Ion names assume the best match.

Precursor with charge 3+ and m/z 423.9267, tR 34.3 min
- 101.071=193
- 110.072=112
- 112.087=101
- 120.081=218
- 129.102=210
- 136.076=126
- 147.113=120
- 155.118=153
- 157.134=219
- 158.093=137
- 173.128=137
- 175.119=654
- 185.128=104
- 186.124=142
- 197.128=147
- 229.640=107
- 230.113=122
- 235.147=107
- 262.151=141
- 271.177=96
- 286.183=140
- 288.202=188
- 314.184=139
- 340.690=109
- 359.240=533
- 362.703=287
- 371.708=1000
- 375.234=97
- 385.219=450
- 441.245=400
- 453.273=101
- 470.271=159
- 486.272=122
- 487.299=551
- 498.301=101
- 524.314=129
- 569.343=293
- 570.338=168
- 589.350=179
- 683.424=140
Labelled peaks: 175.119 y1, 487.299 y4, 359.240 y3, 569.343 b5, 101.071 imm Q, 288.202 y2, 570.338 y5-H2O, 470.271 y4-NH3, 186.124 b1, 683.424 y6-H2O, 286.183 a2, 314.184 b2, 158.093 y1-NH3, 112.087 imm R-NH3, 498.301 b4, 271.177 y2-NH3
Sequence: (+57.02)-KQLAALTQAIR
How sure: leaning
Also possible: K(+57.02)QLAALTQAIR (doubtful)
The peaks do not settle the modification site.
Measured neutral mass: 1268.758 Da

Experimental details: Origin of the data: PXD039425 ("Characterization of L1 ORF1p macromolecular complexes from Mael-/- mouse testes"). Organism: Mus musculus. Experimental condition: strain: C57BL/6; material: testis extract; genotype: Mael knockout; time: 3 months of age; treatment: anti-ORF1p immunoprecipitation; extract: 300 mM KCl wash; rnase treatment: none. Peptides were produced with trypsin as the protease. Instrument: Q Exactive; fragmentation: HCD.